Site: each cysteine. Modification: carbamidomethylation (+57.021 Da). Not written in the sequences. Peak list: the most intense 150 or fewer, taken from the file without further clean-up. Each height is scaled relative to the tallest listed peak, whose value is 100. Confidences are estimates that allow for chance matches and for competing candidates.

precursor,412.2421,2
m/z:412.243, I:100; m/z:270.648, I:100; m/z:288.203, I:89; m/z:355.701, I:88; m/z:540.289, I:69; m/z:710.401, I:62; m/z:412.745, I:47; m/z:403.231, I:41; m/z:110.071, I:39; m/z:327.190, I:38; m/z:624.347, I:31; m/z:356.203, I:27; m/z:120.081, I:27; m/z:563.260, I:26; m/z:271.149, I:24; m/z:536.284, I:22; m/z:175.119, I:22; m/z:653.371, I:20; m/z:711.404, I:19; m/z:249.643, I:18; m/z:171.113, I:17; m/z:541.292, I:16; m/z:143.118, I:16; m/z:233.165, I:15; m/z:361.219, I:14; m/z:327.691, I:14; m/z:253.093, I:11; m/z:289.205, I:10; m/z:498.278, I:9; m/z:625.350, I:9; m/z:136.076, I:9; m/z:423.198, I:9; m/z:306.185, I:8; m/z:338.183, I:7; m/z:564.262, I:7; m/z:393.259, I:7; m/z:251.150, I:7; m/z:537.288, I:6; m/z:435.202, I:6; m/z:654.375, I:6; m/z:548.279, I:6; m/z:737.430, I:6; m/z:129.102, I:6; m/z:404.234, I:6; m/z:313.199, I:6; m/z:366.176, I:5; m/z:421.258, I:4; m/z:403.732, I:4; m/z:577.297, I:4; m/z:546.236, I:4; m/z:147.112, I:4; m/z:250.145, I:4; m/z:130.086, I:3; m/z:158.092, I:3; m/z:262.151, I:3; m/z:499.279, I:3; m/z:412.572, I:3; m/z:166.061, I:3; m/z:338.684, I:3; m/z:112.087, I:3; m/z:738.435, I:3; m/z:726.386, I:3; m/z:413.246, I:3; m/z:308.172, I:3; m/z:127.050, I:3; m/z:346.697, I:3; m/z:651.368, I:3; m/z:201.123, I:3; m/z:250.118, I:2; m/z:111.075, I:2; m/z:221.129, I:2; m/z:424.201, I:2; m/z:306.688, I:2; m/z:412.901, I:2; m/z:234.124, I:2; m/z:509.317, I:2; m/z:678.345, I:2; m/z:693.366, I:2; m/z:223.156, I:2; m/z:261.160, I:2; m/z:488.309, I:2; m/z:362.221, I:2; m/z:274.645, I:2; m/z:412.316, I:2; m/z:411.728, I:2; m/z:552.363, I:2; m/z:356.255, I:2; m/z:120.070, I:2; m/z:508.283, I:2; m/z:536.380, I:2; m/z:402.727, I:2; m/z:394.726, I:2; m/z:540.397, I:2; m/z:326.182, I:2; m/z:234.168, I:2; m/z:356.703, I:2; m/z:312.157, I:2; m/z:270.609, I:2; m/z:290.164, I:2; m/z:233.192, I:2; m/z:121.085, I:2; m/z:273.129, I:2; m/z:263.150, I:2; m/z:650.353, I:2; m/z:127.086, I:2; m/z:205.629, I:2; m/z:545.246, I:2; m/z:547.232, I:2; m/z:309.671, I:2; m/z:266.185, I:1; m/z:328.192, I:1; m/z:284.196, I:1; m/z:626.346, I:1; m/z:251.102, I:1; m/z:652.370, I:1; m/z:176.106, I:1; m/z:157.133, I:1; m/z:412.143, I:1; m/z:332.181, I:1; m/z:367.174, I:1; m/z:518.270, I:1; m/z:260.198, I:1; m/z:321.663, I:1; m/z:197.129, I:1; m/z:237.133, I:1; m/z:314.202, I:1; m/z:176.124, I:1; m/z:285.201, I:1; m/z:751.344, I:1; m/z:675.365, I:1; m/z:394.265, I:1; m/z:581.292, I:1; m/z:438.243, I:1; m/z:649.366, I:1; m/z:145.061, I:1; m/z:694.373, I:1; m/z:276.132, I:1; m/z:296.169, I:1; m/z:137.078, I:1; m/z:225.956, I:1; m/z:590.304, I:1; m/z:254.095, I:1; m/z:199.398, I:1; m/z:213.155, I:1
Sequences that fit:
1. IGLHDLR: 80%
2. LGLHDLR: 15%
Neutral mass: 822.470 Da
Annotation for the first candidate: 110.071 (H immonium), 111.075 (H immonium isotope), 112.087 (R-NH3 immonium), 143.118 (a2), 158.092 (y1-NH3), 171.113 (b2), 175.119 (y1), 176.124 (y1 isotope), 223.156 (int LH-CO), 251.150 (int LH), 253.093 (int HD), 254.095 (int HD isotope), 266.185 (b3-H2O), 270.648 (y4 2+), 271.149 (y4 2+ isotope), 284.196 (b3), 288.203 (y2), 289.205 (y2 isotope), 308.172 (int GLH), 327.190 (y5 2+), 327.691 (y5 2+ isotope), 328.192 (y5 2+ 2nd isotope), 346.697 (y6-H2O 2+), 355.701 (y6 2+), 356.203 (y6 2+ isotope), 356.703 (y6 2+ 2nd isotope), 366.176 (int LHD), 393.259 (a4), 394.265 (a4 isotope), 403.231 (y3), 404.234 (y3 isotope), 412.243 (parent 2+), 412.745 (parent 2+ isotope), 413.246 (parent 2+ 2nd isotope), 421.258 (b4), 423.198 (int GLHD), 424.201 (int GLHD isotope), 518.270 (b5-H2O), 536.284 (b5), 537.288 (b5 isotope), 540.289 (y4), 541.292 (y4 isotope), 649.366 (b6), 653.371 (y5), 654.375 (y5 isotope), 693.366 (y6-NH3), 694.373 (y6-NH3 isotope), 710.401 (y6), 711.404 (y6 isotope)

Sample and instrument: The sample material stems from Scophthalmus maximus. Conditions of this sample: material: liver lipid droplets; time: 48 hours post-injection; treatment: PBS injection (control). enzyme=trypsin. Peptides were fragmented with HCD and the spectra were recorded on Q Exactive HF.